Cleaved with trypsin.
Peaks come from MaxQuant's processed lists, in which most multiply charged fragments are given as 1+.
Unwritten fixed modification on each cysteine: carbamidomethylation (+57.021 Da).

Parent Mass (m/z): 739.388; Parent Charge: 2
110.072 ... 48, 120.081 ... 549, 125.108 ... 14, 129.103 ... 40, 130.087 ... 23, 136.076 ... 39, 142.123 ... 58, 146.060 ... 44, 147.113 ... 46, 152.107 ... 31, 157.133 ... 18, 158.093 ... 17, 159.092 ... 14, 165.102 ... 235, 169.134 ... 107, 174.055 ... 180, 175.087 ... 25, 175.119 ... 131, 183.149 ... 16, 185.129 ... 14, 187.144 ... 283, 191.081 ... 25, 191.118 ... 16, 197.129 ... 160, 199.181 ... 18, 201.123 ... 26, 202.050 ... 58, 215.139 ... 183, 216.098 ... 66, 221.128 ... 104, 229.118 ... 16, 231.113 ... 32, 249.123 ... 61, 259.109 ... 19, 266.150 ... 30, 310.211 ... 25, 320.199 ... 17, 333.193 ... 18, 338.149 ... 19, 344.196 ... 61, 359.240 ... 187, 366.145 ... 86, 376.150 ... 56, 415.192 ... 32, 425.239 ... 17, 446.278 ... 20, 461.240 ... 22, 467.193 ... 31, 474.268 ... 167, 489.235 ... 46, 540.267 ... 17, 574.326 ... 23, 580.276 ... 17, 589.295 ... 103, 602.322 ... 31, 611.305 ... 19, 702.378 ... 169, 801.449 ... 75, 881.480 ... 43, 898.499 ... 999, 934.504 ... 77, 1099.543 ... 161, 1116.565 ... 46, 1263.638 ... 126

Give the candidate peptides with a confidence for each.
LTFW(diox)PVIDDAIR [90%]

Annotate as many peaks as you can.
y8 = 898.499 | immonium F = 120.081 | a2 = 187.144 | y3 = 359.240 | b2 = 215.139 | y6 = 702.378 | y4 = 474.268 | y9-NH3 = 1099.543 | b2-H2O = 197.129 | y1 = 175.119 | y10 = 1263.638 | internal TF-CO = 221.128 | y5 = 589.295 | internal FW(diox) = 366.145 | y7 = 801.449 | b3-H2O = 344.196 | internal TF = 249.123 | y9 = 1116.565 | y8-NH3 = 881.480 | internal TF-H2O = 231.113 | internal TFW(diox) = 467.193 | internal ID-CO = 201.123 | internal PVI = 310.211 | internal PVIDDA = 611.305 | internal FW(diox)-CO = 338.149 | internal AI-CO = 157.133 | b4 = 580.276 | internal PVID = 425.239 | y1-NH3 = 158.093 | internal PVIDD = 540.267 | internal ID = 229.118 | immonium W = 159.092 | internal AI = 185.129

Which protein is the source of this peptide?
5'-3' exonuclease PLD3 isoform X1 (LOC118276225, A0A9R0DER0, Spodoptera frugiperda), residues 439 to 450 (other genes whose proteins hold it: 1).

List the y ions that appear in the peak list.
y1, y3, y4, y5, y6, y7, y8, y9 and y10.